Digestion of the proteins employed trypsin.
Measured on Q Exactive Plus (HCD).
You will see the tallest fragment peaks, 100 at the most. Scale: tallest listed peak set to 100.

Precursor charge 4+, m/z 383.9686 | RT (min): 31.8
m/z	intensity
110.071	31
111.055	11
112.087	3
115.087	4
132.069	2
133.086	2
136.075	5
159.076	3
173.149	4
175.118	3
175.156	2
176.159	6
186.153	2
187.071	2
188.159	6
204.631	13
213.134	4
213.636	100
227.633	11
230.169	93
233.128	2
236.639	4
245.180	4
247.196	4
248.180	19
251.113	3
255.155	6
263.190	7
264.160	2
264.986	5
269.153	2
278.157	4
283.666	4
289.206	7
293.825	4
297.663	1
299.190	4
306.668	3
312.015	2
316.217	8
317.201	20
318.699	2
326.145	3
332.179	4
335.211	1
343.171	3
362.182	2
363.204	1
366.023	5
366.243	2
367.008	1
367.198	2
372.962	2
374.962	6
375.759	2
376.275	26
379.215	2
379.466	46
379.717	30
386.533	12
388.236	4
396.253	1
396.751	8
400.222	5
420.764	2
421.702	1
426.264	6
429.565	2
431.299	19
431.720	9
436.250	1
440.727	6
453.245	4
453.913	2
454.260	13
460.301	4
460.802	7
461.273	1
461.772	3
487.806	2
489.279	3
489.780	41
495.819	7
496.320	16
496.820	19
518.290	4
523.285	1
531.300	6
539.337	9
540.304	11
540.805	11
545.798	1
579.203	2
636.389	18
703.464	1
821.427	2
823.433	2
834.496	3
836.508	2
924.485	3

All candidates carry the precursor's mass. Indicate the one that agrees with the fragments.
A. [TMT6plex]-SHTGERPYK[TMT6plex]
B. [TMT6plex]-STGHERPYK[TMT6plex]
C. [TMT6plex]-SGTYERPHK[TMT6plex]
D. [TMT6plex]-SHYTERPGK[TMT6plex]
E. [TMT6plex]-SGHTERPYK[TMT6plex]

Which one? A, [TMT6plex]-SHTGERPYK[TMT6plex].

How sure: almost certain
Annotated peaks:
m/z 376.275: y1
m/z 539.337: y2
m/z 636.389: y3
m/z 318.699: y3++
m/z 396.751: y4++
m/z 461.273: y5++
m/z 489.780: y6++
m/z 540.304: y7++
m/z 317.201: b1
m/z 454.260: b2
m/z 227.633: b2++
m/z 278.157: b3++
m/z 306.668: b4++
m/z 332.179: b7+++
m/z 386.533: b8+++
m/z 388.236: y4-NH3++
m/z 531.300: y7-H2O++
m/z 436.250: b2-H2O
m/z 269.153: b3-H2O++
m/z 297.663: b4-H2O++
m/z 362.182: b5-H2O++
m/z 440.727: b6-NH3++
m/z 289.206: a1
m/z 426.264: a2
m/z 379.466: precursor-H2O++++
m/z 379.717: precursor-NH3++++
m/z 343.171: int(GER)
m/z 110.071: Imm-H
m/z 112.087: Imm-R-NH3
m/z 136.075: Imm-Y
m/z 230.169: whole tag
m/z 540.805: y7++ isotope